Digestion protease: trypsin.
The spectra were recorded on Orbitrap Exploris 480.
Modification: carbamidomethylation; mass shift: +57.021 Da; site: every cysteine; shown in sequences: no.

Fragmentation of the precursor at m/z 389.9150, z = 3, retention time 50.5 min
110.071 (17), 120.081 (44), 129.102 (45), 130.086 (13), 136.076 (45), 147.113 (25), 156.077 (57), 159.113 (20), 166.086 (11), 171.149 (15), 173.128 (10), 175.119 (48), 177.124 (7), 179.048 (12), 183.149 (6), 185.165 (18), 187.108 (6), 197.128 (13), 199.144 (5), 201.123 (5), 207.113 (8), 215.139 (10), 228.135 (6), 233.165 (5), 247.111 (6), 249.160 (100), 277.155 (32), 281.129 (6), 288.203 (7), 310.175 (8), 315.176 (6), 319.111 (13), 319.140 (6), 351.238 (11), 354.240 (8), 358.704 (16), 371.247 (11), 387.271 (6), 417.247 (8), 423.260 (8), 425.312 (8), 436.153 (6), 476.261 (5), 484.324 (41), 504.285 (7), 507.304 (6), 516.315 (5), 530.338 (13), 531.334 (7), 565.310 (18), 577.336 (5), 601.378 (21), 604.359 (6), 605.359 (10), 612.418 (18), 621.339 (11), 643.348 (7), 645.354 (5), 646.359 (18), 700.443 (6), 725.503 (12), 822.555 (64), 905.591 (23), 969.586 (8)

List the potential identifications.
VVM[+15.9949]PLKPVIR, very high

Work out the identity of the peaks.
y1 175.119, y2 288.203, y3 387.271, y4 484.324, y5 612.418, y6 725.503, y7 822.555, y8 969.586, b2 199.144, y8-CH4SO 905.591, a2 171.149

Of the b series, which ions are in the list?
b2.

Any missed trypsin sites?
No.

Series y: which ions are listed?
y1, y2, y3, y4, y5, y6, y7 and y8.

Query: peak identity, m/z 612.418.
m/z 612.418 is identified as y5, representing the last 5 residues (KPVIR), charge 1+.